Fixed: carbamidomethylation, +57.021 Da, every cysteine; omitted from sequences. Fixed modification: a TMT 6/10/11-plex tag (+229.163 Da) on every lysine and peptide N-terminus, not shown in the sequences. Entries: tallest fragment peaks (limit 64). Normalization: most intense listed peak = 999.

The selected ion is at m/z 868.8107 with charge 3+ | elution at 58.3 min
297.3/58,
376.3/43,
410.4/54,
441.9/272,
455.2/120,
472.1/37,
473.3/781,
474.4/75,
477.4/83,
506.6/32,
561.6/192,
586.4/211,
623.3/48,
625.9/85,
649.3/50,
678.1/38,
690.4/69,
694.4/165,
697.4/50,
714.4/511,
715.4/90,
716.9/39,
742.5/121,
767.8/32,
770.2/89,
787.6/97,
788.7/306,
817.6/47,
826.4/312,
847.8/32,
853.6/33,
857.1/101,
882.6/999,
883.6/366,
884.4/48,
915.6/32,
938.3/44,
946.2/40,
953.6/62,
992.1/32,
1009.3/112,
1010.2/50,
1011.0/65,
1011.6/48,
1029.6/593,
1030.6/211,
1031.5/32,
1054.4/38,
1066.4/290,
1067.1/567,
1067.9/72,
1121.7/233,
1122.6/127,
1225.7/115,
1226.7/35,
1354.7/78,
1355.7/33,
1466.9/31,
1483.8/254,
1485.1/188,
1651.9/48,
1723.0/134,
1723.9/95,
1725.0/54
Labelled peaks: {"y1": 376.3, "y2": 473.3, "y6": 882.6, "y6^2": 441.9, "y7": 953.6, "y7^2": 477.4, "y9": 1121.7, "y9^2": 561.6, "y10^2": 625.9, "y11^2": 690.4, "y13^2": 788.7, "b7": 1029.6, "b9": 1225.7, "b10": 1354.7, "b10^2": 678.1, "b11": 1483.8, "b11^2": 742.5, "b13": 1651.9, "b13^2": 826.4, "b14": 1723.0, "b18^2": 1066.4, "b13-H2O^2": 817.6, "b3 or y3": 586.4, "b4 or y4": 714.4, "y2 isotope": 474.4, "y6 isotope": 883.6, "b7 isotope": 1030.6, "y9 isotope": 1122.6, "b9 isotope": 1226.7, "b10 isotope": 1355.7, "b14 isotope": 1723.9}
Shortlist:
1) EVQQPSMPVEEPAAPAQLPK	0.99
Modified residues: only the fixed ones | Backbone bonds with an ion: 8 of 19 | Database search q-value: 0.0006 | Protein: Hematopoietic lineage cell-specific protein (Hcls1, P49710) | Position in protein: 277-296 | Organism: Mus musculus | Precursor neutral mass: 2603.410 Da | Order taken from the database: E1-M7, P8-V9, P12-A13, P15-L18

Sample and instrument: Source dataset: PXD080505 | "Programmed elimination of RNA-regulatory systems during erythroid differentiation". Organisms in this study: Homo sapiens and Mus musculus. The sample: material: sorted blood reticulocytes; method: TMT multiplexed, SPS-MS3 with FAIMS; fraction: BPRP fraction 10. Enzyme used for proteolysis: trypsin. For these spectra the fragmentation method was CID. The fragment scans are low resolution (about ±0.5 m/z).